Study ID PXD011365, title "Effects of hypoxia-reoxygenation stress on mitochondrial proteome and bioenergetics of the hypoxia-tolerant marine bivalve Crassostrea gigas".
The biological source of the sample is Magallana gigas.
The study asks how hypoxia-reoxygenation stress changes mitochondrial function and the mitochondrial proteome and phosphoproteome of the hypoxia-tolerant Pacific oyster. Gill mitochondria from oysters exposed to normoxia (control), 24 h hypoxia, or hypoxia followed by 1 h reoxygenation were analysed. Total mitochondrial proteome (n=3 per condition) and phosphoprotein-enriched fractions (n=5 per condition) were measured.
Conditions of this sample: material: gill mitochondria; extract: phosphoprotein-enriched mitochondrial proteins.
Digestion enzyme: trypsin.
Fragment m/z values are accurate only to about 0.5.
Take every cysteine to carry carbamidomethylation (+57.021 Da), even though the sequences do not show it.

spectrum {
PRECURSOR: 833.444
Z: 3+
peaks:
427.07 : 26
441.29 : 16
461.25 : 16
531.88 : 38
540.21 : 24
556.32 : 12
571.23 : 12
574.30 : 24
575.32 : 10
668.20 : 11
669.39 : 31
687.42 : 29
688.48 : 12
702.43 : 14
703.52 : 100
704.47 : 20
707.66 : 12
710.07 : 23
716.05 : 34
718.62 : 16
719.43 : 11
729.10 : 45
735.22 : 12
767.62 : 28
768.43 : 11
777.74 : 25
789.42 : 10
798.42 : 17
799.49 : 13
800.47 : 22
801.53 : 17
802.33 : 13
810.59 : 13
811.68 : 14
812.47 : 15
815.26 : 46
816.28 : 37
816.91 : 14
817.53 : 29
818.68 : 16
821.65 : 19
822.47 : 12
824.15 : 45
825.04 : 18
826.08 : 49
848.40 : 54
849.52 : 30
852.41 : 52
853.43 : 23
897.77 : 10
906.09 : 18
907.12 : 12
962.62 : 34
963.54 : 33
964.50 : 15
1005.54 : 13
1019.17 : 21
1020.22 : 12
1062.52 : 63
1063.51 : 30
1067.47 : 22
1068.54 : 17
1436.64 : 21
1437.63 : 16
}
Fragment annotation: 571.23 (y5); 668.20 (y6 +P); 852.41 (y8 +PS); 1062.52 (y10 +PL); 531.88 (y10++); 729.10 (y14++); 777.74 (y15++ +P); 826.08 (y16++ +P); 1005.54 (y20++); 735.22 (b8); 848.40 (b9 +L); 1436.64 (b15); 767.62 (b16++ +P); 824.15 (b17++ +L); 710.07 (b15-H2O++); 815.26 (b17-H2O++); 849.52 (b9 isotope); 853.43 (y8 isotope); 1063.51 (y10 isotope); 1437.63 (b15 isotope)
Best candidate: EFGGVSSALPPPPSIPLPSPEPTPK
Reliability: strong, 90%
Modifications: none | Calculated mass: 2497.3104 Da | Explained intensity: 42% | Bonds covered: 10 of 24 | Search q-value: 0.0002 | Neutral mass: 2497.310 Da | Stretches of unproven order: E1-V5, S6-A8, P12-I15, P18-S19, E21-K25